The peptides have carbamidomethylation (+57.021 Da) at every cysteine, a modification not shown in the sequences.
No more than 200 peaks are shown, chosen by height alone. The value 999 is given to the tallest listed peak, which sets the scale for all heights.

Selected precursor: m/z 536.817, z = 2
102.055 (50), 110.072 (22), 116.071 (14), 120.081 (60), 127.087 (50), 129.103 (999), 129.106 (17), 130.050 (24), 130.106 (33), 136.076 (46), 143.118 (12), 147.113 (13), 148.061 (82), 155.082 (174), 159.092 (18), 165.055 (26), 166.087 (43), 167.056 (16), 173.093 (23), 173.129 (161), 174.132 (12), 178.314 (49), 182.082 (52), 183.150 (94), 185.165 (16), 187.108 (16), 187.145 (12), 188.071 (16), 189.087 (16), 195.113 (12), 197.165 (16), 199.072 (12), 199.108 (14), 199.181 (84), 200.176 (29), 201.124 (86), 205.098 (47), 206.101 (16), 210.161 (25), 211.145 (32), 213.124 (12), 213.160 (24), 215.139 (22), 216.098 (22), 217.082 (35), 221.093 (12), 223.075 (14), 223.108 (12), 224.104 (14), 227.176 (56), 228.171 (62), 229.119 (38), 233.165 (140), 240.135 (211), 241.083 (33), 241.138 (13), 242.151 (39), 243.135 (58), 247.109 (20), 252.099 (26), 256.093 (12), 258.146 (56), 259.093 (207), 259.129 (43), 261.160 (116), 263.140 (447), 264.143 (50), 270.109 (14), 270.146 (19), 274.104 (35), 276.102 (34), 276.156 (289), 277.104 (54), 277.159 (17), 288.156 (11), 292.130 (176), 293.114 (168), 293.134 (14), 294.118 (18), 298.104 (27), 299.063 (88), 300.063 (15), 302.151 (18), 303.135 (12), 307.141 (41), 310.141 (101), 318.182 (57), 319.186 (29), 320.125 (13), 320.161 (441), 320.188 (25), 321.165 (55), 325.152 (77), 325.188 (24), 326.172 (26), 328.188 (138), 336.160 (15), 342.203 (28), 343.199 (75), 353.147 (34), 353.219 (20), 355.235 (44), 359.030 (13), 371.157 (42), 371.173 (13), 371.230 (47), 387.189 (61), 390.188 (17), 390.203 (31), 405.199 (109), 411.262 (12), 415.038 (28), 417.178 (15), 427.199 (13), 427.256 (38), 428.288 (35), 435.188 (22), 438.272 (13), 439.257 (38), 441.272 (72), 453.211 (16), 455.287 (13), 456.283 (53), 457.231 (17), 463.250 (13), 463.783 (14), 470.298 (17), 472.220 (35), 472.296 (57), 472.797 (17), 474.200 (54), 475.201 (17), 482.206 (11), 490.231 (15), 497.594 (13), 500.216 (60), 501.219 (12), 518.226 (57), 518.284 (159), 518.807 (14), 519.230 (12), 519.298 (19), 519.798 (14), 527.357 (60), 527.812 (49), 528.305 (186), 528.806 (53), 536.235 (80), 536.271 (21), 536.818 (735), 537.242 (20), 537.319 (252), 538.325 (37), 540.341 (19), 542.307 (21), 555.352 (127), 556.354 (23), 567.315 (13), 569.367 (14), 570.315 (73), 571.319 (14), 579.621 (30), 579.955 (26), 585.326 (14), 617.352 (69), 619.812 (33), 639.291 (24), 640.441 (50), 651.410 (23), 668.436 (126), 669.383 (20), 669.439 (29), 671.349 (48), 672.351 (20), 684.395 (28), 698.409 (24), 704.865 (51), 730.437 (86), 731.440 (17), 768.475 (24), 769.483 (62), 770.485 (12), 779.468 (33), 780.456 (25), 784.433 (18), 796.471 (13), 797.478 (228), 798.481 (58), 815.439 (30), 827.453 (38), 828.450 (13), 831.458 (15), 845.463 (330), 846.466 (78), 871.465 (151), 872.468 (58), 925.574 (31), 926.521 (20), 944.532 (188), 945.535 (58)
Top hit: KVDLVLEKE
Match probability: 99%
PTMs: none | Formula: C48H85N11O16 | Matched intensity: 40% | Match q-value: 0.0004 | Protein's organism: Homo sapiens | Precursor neutral mass: 1071.619 Da | Order taken from the database: none
Assigned peaks: [(148.061, "y1"), (276.156, "y2"), (405.199, "y3"), (518.284, "y4"), (617.352, "y5"), (730.437, "y6"), (845.463, "y7"), (944.532, "y8"), (228.171, "b2"), (343.199, "b3"), (456.283, "b4"), (555.352, "b5"), (668.436, "b6"), (797.478, "b7"), (925.574, "b8"), (130.050, "y1-H2O"), (258.146, "y2-H2O"), (259.129, "y2-NH3"), (387.189, "y3-H2O"), (827.453, "y7-H2O"), (926.521, "y8-H2O"), (210.161, "b2-H2O"), (211.145, "b2-NH3"), (325.188, "b3-H2O"), (326.172, "b3-NH3"), (438.272, "b4-H2O"), (439.257, "b4-NH3"), (651.410, "b6-NH3"), (779.468, "b7-H2O"), (780.456, "b7-NH3"), (200.176, "a2"), (428.288, "a4"), (527.357, "a5"), (640.441, "a6"), (769.483, "a7"), (527.812, "precursor-H2O++"), (528.305, "precursor-NH3++"), (536.818, "precursor++"), (328.188, "internal VDL"), (342.203, "internal VLE"), (353.219, "internal LEK-H2O"), (371.230, "internal LEK"), (427.256, "internal VDLV"), (441.272, "internal DLVL"), (455.287, "internal LVLE"), (470.298, "internal VLEK"), (102.055, "imm(E)"), (277.159, "y2 isotope"), (528.806, "precursor-NH3++ isotope"), (537.319, "precursor++ isotope"), (556.354, "b5 isotope"), (669.439, "b6 isotope"), (731.440, "y6 isotope"), (770.485, "a7 isotope"), (798.481, "b7 isotope"), (828.450, "y7-H2O isotope"), (846.466, "y7 isotope"), (945.535, "y8 isotope")]

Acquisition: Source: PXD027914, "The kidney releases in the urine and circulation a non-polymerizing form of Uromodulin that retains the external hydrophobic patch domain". The analysed material came from Homo sapiens. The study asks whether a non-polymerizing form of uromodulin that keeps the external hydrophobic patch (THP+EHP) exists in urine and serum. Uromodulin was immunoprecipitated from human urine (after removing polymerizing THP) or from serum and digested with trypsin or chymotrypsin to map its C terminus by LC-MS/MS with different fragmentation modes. The sample: method: Orbitrap Fusion Lumos, chymotrypsin digest, EThcD. enzyme=chymotrypsin. The fragments were produced by HCD.